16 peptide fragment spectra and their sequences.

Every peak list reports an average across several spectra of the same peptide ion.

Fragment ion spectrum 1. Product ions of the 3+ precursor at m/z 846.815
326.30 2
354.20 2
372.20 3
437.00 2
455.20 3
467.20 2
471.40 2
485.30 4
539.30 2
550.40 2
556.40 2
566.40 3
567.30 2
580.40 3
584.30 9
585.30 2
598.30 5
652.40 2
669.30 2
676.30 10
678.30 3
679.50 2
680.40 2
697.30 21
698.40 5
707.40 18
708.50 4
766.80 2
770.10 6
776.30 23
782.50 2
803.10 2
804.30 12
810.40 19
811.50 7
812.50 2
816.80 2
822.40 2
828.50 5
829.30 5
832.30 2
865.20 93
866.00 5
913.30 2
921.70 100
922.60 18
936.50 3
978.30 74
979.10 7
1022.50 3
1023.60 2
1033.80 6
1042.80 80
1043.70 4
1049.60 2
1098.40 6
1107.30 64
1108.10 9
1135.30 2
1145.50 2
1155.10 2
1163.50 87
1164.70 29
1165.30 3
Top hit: IVLEEIIPVIQELINDPAQHVR [secure, 99%]
Modifications: none
Molecular formula: C115H192N30O34
Intensity explained: 78%
Interpreted peaks: 539.30 y4, 707.40 y6, 354.20 y6 2+, 822.40 y7, 936.50 y8, 1049.60 y9, 766.80 y13 2+, 865.20 y15 2+, 921.70 y16 2+, 978.30 y17 2+, 1042.80 y18 2+, 1107.30 y19 2+, 1163.50 y20 2+, 776.30 y20 3+, 326.30 b3, 455.20 b4, 584.30 b5, 697.30 b6, 810.40 b7, 804.30 y7-H2O, 585.30 b5 isotope, 698.40 b6 isotope, 708.50 y6 isotope, 811.50 b7 isotope

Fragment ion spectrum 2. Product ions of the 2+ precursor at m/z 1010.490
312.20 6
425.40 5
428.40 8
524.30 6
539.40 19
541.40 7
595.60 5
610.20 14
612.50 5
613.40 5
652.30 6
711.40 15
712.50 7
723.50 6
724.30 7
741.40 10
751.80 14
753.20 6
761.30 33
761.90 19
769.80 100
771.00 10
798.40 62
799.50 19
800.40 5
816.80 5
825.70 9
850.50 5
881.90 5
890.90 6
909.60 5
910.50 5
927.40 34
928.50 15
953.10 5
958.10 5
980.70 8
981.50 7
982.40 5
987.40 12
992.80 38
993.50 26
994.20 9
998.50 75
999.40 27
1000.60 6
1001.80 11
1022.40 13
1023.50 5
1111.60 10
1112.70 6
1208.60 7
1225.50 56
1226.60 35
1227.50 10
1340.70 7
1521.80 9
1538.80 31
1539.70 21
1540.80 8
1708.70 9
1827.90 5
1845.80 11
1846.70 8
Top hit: Q(pyro)QLEPTDNIAESTANLHR [secure, 99%]
Modifications: cyclisation to pyroglutamate on Q1
Molecular formula: C84H134N26O32
Intensity explained: 66%
Interpreted peaks: 312.20 y2, 425.40 y3, 539.40 y4, 610.20 y5, 711.40 y6, 798.40 y7, 927.40 y8, 998.50 y9, 1111.60 y10, 1225.50 y11, 1340.70 y12, 1538.80 y14, 769.80 y14 2+, 890.90 y16 2+, 1022.40 b9, 1708.70 b16, 1845.80 b17, 1208.60 y11-NH3, 881.90 y16-H2O 2+, 1827.90 b17-H2O, 652.30 a6, 712.50 y6 isotope, 799.50 y7 isotope, 928.50 y8 isotope, 999.40 y9 isotope, 1023.50 b9 isotope, 1112.70 y10 isotope, 1226.60 y11 isotope, 1539.70 y14 isotope, 1846.70 b17 isotope

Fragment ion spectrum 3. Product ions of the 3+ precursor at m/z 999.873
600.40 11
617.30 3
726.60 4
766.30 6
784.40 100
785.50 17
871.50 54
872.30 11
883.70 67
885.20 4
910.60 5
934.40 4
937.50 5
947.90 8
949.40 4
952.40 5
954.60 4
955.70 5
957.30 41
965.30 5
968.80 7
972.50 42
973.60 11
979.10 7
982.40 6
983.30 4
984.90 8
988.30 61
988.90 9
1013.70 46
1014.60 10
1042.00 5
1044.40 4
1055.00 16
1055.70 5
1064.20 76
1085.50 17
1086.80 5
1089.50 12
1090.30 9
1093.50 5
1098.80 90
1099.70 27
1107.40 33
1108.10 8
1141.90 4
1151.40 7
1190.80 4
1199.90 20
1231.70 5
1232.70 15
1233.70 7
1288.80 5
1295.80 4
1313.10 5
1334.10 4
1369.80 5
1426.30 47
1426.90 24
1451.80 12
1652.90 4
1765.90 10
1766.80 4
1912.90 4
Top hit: SAALGLAIAAAIAHGYSNIFITSPSPENLK [secure, 99%]
Modifications: none
Molecular formula: C136H217N35O41
Intensity explained: 79%
Interpreted peaks: 600.40 y5, 784.40 y7, 871.50 y8, 972.50 y9, 1085.50 y10, 1232.70 y11, 952.40 y17 2+, 988.30 y18 2+, 1044.40 y19 2+, 910.60 b11, 1231.70 b14, 1288.80 b15, 1451.80 b16, 726.60 b16 2+, 1652.90 b18, 1765.90 b19, 883.70 b19 2+, 1912.90 b20, 957.30 b20 2+, 1013.70 b21 2+, 1064.20 b22 2+, 1107.40 b23 2+, 1199.90 b25 2+, 1369.80 b28 2+, 1426.30 b29 2+, 979.10 y18-H2O 2+, 1055.00 b22-H2O 2+, 1098.80 b23-H2O 2+, 1190.80 b25-H2O 2+, 785.50 y7 isotope, 973.60 y9 isotope, 1233.70 y11 isotope

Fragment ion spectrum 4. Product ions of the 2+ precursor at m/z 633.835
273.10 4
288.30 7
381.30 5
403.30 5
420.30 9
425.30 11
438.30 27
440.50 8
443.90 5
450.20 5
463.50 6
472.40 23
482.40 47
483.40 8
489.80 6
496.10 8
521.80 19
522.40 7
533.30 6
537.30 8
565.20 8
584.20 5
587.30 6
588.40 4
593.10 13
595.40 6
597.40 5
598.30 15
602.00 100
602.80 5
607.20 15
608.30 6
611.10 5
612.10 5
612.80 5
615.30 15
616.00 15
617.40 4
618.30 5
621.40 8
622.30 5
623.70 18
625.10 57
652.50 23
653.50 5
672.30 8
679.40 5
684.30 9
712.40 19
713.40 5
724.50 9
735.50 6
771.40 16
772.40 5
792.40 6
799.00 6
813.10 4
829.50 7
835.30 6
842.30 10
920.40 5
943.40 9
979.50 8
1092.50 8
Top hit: Q(pyro)LVGSM(ox)GIGHLR [secure, 99%]
Modifications: cyclisation to pyroglutamate on Q1 and oxidation on M6
Molecular formula: C54H91N17O16S
Intensity explained: 41%
Interpreted peaks: 288.30 y2, 425.30 y3, 482.40 y4, 595.40 y5, 652.50 y6, 443.90 y8 2+, 943.40 y9, 472.40 y9 2+, 521.80 y10 2+, 381.30 b4, 615.30 b6, 672.30 b7, 842.30 b9, 979.50 b10, 1092.50 b11, 450.20 b5-H2O, 597.40 b6-H2O, 598.30 b6-NH3, 587.30 a6, 625.10 parent-H2O 2+, 483.40 y4 isotope, 653.50 y6 isotope

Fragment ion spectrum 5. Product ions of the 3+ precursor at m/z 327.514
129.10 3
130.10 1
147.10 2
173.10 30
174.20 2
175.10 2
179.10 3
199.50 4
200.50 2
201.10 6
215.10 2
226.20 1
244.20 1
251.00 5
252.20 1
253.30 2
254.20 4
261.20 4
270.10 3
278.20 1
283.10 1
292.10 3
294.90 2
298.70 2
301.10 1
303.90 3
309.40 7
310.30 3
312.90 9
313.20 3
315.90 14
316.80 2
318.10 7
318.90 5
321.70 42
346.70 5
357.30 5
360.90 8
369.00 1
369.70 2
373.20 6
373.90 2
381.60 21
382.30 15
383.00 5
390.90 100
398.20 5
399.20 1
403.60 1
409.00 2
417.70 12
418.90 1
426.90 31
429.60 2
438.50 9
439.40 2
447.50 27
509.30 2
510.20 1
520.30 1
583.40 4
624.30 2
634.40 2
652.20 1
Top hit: SLRPEHNK [secure, 99%]
Modifications: none
Molecular formula: C41H69N15O13
Intensity explained: 58%
Interpreted peaks: 261.20 y2, 398.20 y3, 312.90 y5 2+, 390.90 y6 2+, 447.50 y7 2+, 201.10 b2, 357.30 b3, 583.40 b5, 360.90 b6 2+, 417.70 b7 2+, 129.10 y1-H2O, 509.30 y4-H2O, 438.50 y7-H2O 2+, 173.10 a2, 321.70 parent-H2O 3+, 399.20 y3 isotope

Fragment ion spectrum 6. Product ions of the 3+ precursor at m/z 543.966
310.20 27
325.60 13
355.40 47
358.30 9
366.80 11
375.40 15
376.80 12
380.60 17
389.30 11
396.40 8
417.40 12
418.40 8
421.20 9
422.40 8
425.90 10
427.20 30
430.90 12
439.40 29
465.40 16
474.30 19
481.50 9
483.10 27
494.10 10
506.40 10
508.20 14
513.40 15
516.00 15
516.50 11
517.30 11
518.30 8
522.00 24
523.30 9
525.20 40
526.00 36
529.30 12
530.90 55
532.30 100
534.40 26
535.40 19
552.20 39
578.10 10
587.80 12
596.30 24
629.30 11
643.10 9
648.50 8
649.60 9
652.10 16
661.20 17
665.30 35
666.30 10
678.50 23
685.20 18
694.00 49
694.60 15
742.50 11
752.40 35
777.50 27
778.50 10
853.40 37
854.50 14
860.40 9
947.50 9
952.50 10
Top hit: NEAHLLVTSLLEYK [secure, 99%]
Modifications: none
Molecular formula: C74H120N18O23
Intensity explained: 38%
Interpreted peaks: 310.20 y2, 552.20 y4, 665.30 y5, 752.40 y6, 853.40 y7, 427.20 y7 2+, 952.50 y8, 694.00 y12 2+, 678.50 b6, 777.50 b7, 389.30 b7 2+, 596.30 b11 2+, 742.50 b13 2+, 421.20 y3-H2O, 530.90 b10-H2O 2+, 661.20 b12 2+ or b6-NH3, 666.30 y5 isotope, 778.50 b7 isotope, 854.50 y7 isotope

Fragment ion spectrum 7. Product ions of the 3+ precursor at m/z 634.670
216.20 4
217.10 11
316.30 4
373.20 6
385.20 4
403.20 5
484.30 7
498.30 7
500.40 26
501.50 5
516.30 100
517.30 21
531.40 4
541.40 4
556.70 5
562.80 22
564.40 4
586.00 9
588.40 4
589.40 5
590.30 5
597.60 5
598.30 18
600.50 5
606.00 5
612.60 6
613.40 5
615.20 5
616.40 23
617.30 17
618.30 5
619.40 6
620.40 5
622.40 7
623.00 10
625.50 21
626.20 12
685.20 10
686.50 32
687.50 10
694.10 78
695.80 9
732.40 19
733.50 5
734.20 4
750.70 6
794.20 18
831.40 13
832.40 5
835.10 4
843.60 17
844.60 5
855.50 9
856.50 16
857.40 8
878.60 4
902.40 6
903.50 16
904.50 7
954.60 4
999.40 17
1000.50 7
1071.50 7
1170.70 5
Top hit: SEVSKPFKPAVTDPSNAK [secure, 99%]
Modifications: none
Molecular formula: C84H136N22O28
Intensity explained: 58%
Interpreted peaks: 516.30 y5, 732.40 y7, 831.40 y8, 902.40 y9, 999.40 y10, 500.40 y10 2+, 564.40 y11 2+, 686.50 y13 2+, 794.20 y15 2+, 843.60 y16 2+, 217.10 b2, 403.20 b4, 531.40 b5, 903.50 b8, 1071.50 b10, 1170.70 b11, 586.00 b11 2+, 694.10 b13 2+, 878.60 b17 2+, 498.30 y5-H2O, 385.20 b4-H2O, 517.30 y5 isotope, 733.50 y7 isotope, 832.40 y8 isotope, 904.50 b8 isotope

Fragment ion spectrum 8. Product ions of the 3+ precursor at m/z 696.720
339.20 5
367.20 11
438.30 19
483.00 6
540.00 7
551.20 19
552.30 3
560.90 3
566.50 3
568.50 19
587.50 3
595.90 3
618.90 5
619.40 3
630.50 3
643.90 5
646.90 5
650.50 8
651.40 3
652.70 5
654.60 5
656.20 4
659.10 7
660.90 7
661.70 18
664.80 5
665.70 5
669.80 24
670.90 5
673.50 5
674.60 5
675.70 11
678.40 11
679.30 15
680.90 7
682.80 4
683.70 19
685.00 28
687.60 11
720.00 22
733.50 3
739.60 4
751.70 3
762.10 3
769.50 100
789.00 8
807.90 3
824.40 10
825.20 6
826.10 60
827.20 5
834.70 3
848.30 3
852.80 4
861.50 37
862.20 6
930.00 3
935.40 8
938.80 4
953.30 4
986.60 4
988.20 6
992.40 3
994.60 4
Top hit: Q(pyro)GVVAIVTTTGNPDTHIILR [secure, 99%]
Modifications: cyclisation to pyroglutamate on Q1
Molecular formula: C92H154N26O29
Intensity explained: 50%
Interpreted peaks: 568.50 y10 2+, 618.90 y11 2+, 669.80 y12 2+, 720.00 y13 2+, 769.50 y14 2+, 826.10 y15 2+, 861.50 y16 2+, 367.20 b4, 438.30 b5, 650.50 b7, 733.50 b8-H2O, 551.20 b6 or y15 3+

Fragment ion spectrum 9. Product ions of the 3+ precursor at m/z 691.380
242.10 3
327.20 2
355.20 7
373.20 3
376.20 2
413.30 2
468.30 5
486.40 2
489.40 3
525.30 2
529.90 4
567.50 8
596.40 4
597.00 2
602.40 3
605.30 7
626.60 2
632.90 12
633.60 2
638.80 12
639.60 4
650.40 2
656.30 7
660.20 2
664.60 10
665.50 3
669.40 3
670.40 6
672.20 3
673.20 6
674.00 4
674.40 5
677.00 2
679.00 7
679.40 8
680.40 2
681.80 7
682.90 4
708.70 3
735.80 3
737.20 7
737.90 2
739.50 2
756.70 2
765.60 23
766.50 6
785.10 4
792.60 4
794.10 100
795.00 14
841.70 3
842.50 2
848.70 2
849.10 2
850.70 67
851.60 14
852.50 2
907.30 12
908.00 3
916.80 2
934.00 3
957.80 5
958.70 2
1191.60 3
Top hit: SATIIGGGSHPELLHLISNR [secure, 99%]
Modifications: none
Molecular formula: C90H150N28O28
Intensity explained: 65%
Interpreted peaks: 376.20 y3, 489.40 y4, 602.40 y5, 739.50 y6, 1191.60 y10, 596.40 y10 2+, 664.60 y11 2+, 737.20 y13 2+, 765.60 y14 2+, 794.10 y15 2+, 850.70 y16 2+, 567.50 y16 3+, 907.30 y17 2+, 957.80 y18 2+, 638.80 y18 3+, 373.20 b4, 486.40 b5, 792.60 b16 2+, 849.10 b17 2+, 632.90 y18-H2O 3+, 242.10 b3-H2O, 355.20 b4-H2O, 468.30 b5-H2O, 525.30 b6-H2O

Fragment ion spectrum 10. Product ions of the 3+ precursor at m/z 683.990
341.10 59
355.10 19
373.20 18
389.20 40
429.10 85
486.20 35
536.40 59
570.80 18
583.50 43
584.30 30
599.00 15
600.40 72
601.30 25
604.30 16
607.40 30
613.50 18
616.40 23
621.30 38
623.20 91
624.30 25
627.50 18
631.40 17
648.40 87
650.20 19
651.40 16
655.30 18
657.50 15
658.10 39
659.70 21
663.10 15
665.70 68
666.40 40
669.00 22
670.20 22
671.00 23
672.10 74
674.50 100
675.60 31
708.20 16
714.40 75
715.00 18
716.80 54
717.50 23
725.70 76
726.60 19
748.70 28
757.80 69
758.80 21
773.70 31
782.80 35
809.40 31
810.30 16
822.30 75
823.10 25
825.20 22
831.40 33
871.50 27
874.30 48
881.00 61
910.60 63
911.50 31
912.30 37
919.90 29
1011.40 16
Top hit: LVC(cam)LNPQGEETDASFVDR [secure, 99%]
Modifications: carbamidomethylation on C3
Molecular formula: C86H136N24O32S
Intensity explained: 41%
Interpreted peaks: 389.20 y3, 536.40 y4, 623.20 y5, 809.40 y7, 910.60 y8, 613.50 y11 2+, 725.70 y13 2+, 782.80 y14 2+, 919.90 y16 2+, 373.20 b3, 486.20 b4, 600.40 b5, 1011.40 b9, 570.80 b10 2+, 621.30 b11 2+, 714.40 b13 2+, 757.80 b14 2+, 831.40 b15 2+, 881.00 b16 2+, 601.30 b5 isotope, 624.30 y5 isotope, 810.30 y7 isotope, 911.50 y8 isotope

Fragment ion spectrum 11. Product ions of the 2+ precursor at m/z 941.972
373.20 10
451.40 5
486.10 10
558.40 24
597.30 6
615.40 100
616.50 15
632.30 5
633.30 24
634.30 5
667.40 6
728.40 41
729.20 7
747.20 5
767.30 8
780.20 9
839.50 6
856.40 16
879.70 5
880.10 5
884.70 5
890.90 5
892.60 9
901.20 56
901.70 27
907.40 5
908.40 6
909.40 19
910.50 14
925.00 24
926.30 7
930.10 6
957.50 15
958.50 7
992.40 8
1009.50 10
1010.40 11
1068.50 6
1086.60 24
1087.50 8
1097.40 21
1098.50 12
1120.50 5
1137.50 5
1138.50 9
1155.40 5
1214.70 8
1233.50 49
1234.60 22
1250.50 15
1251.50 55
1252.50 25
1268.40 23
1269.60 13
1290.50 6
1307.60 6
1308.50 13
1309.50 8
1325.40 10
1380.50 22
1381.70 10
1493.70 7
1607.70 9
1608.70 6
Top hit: QFNLM(ox)FETQIGPSGGLK [secure, 99%]
Modifications: oxidation on M5
Molecular formula: C84H131N21O26S
Intensity explained: 75%
Interpreted peaks: 558.40 y6, 615.40 y7, 728.40 y8, 856.40 y9, 957.50 y10, 1086.60 y11, 1233.50 y12, 1380.50 y13, 1493.70 y14, 1607.70 y15, 926.30 b7, 1155.40 b9, 1268.40 b10, 1325.40 b11, 597.30 y7-H2O, 839.50 y9-NH3, 1068.50 y11-H2O, 373.20 b3-NH3, 486.10 b4-NH3, 632.30 b5-H2O, 633.30 b5-NH3, 780.20 b6-NH3, 908.40 b7-H2O, 909.40 b7-NH3, 1009.50 b8-H2O, 1010.40 b8-NH3, 1137.50 b9-H2O, 1138.50 b9-NH3, 1250.50 b10-H2O, 1251.50 b10-NH3, 1307.60 b11-H2O, 1308.50 b11-NH3, 616.50 y7 isotope, 634.30 b5-NH3 isotope, 910.50 b7-NH3 isotope, 958.50 y10 isotope, 1087.50 y11 isotope, 1234.60 y12 isotope, 1252.50 b10-NH3 isotope, 1269.60 b10 isotope, 1309.50 b11-NH3 isotope, 1381.70 y13 isotope, 1608.70 y15 isotope

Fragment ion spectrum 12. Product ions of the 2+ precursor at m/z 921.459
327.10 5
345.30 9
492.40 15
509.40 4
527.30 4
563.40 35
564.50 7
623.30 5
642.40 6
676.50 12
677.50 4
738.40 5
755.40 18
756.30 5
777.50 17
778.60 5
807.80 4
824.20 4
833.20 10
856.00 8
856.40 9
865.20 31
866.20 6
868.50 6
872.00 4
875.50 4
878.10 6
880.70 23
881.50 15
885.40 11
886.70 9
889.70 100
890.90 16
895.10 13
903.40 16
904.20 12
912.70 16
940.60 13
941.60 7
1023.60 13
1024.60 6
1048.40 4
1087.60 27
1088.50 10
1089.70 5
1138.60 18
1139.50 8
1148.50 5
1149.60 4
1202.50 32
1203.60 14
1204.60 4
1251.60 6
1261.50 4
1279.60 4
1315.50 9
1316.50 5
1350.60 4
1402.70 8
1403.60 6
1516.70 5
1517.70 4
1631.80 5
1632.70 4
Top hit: IPDNSIDM(ox)YTIAFGIR [secure, 99%]
Modifications: oxidation on M8
Molecular formula: C82H128N20O26S
Intensity explained: 52%
Interpreted peaks: 345.30 y3, 492.40 y4, 563.40 y5, 676.50 y6, 777.50 y7, 940.60 y8, 1087.60 y9, 1202.50 y10, 1402.70 y12, 1516.70 y13, 1631.80 y14, 865.20 y15 2+, 527.30 b5, 755.40 b7, 1279.60 b11, 1350.60 b12, 856.00 y15-H2O 2+, 509.40 b5-H2O, 623.30 b6-NH3, 738.40 b7-NH3, 885.40 b8-NH3, 1048.40 b9-NH3, 1148.50 b10-H2O, 1261.50 b11-H2O, 1251.60 a11, 912.70 parent-H2O 2+, 564.50 y5 isotope, 677.50 y6 isotope, 756.30 b7 isotope, 778.60 y7 isotope, 941.60 y8 isotope, 1088.50 y9 isotope, 1203.60 y10 isotope, 1403.60 y12 isotope, 1517.70 y13 isotope, 1632.70 y14 isotope

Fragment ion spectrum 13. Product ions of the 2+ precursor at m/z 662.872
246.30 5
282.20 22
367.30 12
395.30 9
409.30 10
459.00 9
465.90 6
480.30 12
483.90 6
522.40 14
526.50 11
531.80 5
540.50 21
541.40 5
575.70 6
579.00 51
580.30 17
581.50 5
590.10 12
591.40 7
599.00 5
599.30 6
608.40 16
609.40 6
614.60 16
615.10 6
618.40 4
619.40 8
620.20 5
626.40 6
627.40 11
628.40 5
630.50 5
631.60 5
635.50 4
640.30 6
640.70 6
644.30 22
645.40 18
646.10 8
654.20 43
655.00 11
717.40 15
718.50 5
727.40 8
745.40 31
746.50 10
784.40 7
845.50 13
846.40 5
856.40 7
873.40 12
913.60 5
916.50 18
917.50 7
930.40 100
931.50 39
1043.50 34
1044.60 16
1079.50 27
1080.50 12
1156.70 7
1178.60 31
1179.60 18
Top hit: PALLGQHQAYVK [secure, 99%]
Modifications: none
Molecular formula: C61H97N17O16
Intensity explained: 75%
Interpreted peaks: 246.30 y2, 409.30 y3, 480.30 y4, 608.40 y5, 745.40 y6, 873.40 y7, 930.40 y8, 465.90 y8 2+, 1043.50 y9, 522.40 y9 2+, 1156.70 y10, 579.00 y10 2+, 614.60 y11 2+, 282.20 b3, 395.30 b4, 580.30 b6, 717.40 b7, 845.50 b8, 916.50 b9, 1079.50 b10, 540.50 b10 2+, 1178.60 b11, 727.40 y6-H2O, 856.40 y7-NH3, 367.30 a4, 654.20 parent-H2O 2+, 609.40 y5 isotope, 718.50 b7 isotope, 746.50 y6 isotope, 846.40 b8 isotope, 917.50 b9 isotope, 931.50 y8 isotope, 1044.60 y9 isotope, 1080.50 b10 isotope, 1179.60 b11 isotope

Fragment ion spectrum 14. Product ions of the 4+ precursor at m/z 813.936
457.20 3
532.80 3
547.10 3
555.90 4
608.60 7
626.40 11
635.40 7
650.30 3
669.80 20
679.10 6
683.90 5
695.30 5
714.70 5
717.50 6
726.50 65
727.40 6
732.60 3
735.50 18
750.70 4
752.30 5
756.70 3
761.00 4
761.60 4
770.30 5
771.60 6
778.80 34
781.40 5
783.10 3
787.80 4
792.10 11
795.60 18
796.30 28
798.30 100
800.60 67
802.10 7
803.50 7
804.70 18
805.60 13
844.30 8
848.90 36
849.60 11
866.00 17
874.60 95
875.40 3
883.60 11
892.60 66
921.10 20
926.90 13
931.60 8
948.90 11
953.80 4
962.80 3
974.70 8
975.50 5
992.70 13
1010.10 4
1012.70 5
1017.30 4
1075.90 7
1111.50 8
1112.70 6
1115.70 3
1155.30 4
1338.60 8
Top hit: QASAVSSNVPAVSASISTPPAVVPTVQHPQPTK [probable, 90%]
Modifications: none
Molecular formula: C142H234N40O47
Intensity explained: 33%
Interpreted peaks: 848.90 y16 2+, 892.60 y17 2+, 948.90 y18 2+, 992.70 y19 2+, 457.20 b5, 844.30 b9, 1111.50 b12, 735.50 b16 2+, 778.80 b17 2+, 883.60 y17-H2O 2+, 1338.60 b15-H2O, 726.50 b16-H2O 2+, 926.90 b20 2+ or y28-H2O 3+, 1112.70 b12 isotope

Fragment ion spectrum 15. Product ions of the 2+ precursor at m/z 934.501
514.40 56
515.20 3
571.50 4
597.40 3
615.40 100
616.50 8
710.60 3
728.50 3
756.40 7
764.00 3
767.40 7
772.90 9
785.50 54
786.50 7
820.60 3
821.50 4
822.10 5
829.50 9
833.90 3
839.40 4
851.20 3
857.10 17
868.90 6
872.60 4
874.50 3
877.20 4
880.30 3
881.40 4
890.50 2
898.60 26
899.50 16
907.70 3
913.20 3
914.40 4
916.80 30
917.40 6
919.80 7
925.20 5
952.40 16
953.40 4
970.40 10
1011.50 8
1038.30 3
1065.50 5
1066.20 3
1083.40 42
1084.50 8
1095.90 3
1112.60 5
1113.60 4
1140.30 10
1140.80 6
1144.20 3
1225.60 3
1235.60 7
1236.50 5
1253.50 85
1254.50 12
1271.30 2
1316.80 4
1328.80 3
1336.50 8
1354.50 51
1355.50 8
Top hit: Q(pyro)VLNNGM(ox)TLLGLTPLER [secure, 99%]
Modifications: cyclisation to pyroglutamate on Q1 and oxidation on M7
Molecular formula: C81H138N22O26S
Intensity explained: 80%
Interpreted peaks: 514.40 y4, 615.40 y5, 785.50 y7, 898.60 y8, 1011.50 y9, 1112.60 y10, 772.90 y14 2+, 829.50 y15 2+, 756.40 b7, 857.10 b8, 970.40 b9, 1083.40 b10, 1140.30 b11, 1253.50 b12, 1354.50 b13, 767.40 y7-H2O, 881.40 y8-NH3, 839.40 b8-H2O, 952.40 b9-H2O, 1065.50 b10-H2O, 1235.60 b12-H2O, 1336.50 b13-H2O, 616.50 y5 isotope, 786.50 y7 isotope, 899.50 y8 isotope, 1084.50 b10 isotope, 1113.60 y10 isotope, 1254.50 b12 isotope, 1355.50 b13 isotope

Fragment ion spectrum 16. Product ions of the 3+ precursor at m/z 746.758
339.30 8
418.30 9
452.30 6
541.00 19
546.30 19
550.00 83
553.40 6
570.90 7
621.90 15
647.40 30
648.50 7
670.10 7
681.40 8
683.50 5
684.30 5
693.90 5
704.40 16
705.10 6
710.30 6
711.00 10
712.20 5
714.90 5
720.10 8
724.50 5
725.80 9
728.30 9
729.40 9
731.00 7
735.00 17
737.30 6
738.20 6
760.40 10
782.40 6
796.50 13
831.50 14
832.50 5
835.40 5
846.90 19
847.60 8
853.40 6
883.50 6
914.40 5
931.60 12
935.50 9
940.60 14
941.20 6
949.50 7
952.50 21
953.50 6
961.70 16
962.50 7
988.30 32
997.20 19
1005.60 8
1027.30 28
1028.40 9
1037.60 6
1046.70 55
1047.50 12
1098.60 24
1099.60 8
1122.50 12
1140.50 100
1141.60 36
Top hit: LGGIIDDTELIPGLALTQTAVK [secure, 99%]
Modifications: none
Molecular formula: C100H172N24O33
Intensity explained: 71%
Interpreted peaks: 418.30 y4, 546.30 y5, 647.40 y6, 760.40 y7, 831.50 y8, 1098.60 y11, 550.00 y11 2+, 835.40 y16 2+, 949.50 y18 2+, 914.40 b9, 1027.30 b10, 1140.50 b11, 570.90 b11 2+, 704.40 b14 2+, 796.50 b16 2+, 846.90 b17 2+, 961.70 b19 2+, 1046.70 b21 2+, 541.00 y11-H2O 2+, 940.60 y18-H2O 2+, 1122.50 b11-H2O, 952.50 b19-H2O 2+, 988.30 b20-H2O 2+, 997.20 b20 2+ or y19-H2O 2+, 648.50 y6 isotope, 832.50 y8 isotope, 1028.40 b10 isotope, 1099.60 y11 isotope, 1141.60 b11 isotope

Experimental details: Source organism: Schizosaccharomyces pombe. Fragmented by CID. Fragment m/z values are accurate only to about 0.5.